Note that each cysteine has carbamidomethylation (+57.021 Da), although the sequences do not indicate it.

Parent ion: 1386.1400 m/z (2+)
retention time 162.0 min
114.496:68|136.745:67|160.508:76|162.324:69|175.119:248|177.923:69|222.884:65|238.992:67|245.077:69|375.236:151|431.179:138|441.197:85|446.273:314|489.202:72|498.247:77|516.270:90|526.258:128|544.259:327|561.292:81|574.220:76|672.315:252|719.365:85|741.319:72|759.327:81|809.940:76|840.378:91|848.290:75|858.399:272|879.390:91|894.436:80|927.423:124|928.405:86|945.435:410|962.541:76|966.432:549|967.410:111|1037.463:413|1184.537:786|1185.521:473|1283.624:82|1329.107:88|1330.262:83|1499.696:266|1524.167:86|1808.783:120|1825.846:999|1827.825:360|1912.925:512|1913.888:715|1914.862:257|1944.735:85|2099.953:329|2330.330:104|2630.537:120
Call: SVEDLQWSPTENTVFASCSADASIR as its M+1 isotope (strong)
Theoretical neutral mass: 2769.2552 Da; Explained intensity: 55%; Bonds covered: 15 of 24; From protein: Glutamate-rich WD repeat-containing protein 1 (GRWD1, Q9BQ67); Measured neutral mass: 2770.265 Da (M+1 peak); Residues the ladder does not order: S1-D4, P9-T13, S19-A20, S23-I24
Interpreted peaks:
114.496:68 none|136.745:67 none|160.508:76 none|162.324:69 none|175.119:248 y(1)|177.923:69 none|222.884:65 none|238.992:67 none|245.077:69 ED internal|375.236:151 y(3)|431.179:138 b(4)|441.197:85 none|446.273:314 y(4)|489.202:72 none|498.247:77 none|516.270:90 a(5)|526.258:128 b(5)-H2O|544.259:327 b(5)|561.292:81 y(5)|574.220:76 none|672.315:252 b(6)|719.365:85 y(7)|741.319:72 none|759.327:81 none|809.940:76 none|840.378:91 b(7)-H2O|848.290:75 none|858.399:272 b(7)|879.390:91 y(8)|894.436:80 none|927.423:124 b(8)-H2O|928.405:86 b(8)-NH3|945.435:410 b(8)|962.541:76 none|966.432:549 y(9)|967.410:111 none|1037.463:413 y(10)|1184.537:786 y(11)|1185.521:473 none|1283.624:82 y(12)|1329.107:88 none|1330.262:83 none|1499.696:266 none|1524.167:86 none|1808.783:120 y(17)-NH3|1825.846:999 y(17)|1827.825:360 none|1912.925:512 none|1913.888:715 none|1914.862:257 none|1944.735:85 none|2099.953:329 none|2330.330:104 none|2630.537:120 none

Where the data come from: Sample species: Homo sapiens. Recorded for this sample: material: cell line. Proteins were proteolysed with trypsin. MS/MS fragmentation: HCD.